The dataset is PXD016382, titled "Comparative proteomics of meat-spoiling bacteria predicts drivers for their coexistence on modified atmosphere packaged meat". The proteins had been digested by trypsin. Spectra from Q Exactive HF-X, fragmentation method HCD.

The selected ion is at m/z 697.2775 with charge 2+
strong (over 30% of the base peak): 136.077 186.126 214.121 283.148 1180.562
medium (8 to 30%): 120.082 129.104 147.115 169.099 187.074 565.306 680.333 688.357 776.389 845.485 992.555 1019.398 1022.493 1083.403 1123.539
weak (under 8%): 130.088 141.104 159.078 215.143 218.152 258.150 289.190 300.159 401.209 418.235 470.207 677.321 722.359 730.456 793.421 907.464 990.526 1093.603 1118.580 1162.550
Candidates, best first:
1) YFDDDEM[+15.9949]WEK (confidence 60%)
Observed mass: 1392.540 Da
Explained peaks: {"immonium F": 120.082, "y1-NH3": 130.088, "immonium Y": 136.077, "y1": 147.115, "a2": 283.148, "y8-CH4SO": 1019.398, "y8": 1083.403}